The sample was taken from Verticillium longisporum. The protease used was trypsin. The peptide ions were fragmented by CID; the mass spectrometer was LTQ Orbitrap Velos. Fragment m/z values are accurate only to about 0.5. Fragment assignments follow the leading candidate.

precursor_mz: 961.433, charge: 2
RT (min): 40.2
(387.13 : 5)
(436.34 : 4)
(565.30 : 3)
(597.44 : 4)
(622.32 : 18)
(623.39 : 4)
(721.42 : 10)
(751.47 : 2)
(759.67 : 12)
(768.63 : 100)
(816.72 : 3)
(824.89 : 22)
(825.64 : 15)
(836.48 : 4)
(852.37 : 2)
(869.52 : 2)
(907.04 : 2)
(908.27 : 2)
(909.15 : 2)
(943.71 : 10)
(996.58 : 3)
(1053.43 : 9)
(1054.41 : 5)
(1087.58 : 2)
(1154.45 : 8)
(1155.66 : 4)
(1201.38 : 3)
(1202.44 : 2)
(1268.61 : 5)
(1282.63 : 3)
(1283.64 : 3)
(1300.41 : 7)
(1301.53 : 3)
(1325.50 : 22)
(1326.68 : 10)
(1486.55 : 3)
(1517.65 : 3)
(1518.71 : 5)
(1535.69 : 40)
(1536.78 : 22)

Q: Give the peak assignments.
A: y3 = 436.34; y4 = 565.30; y5 = 622.32; y6 = 721.42; y7 = 836.48; y8 = 996.58; y9 = 1053.43; y10 = 1154.45; y11 = 1268.61; y12 = 1325.50; y14 = 1535.69; y15++ = 824.89; b3 = 387.13; b5 = 597.44; b8 = 869.52; b11 = 1201.38; b12 = 1300.41; b14 = 1486.55; y14-H2O = 1517.65; y14-NH3 = 1518.71; y14-H2O++ = 759.67; b7-NH3 = 751.47; b8-NH3 = 852.37; b12-H2O = 1282.63; b12-NH3 = 1283.64; b7 or y14++ = 768.63; y5 isotope = 623.39; y9 isotope = 1054.41; b11 isotope = 1202.44; b12 isotope = 1301.53; y12 isotope = 1326.68; y14 isotope = 1536.78

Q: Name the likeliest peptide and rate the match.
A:
  LC(cam)IPIGNTGC(cam)DVGETC(cam)R - almost certain, 99%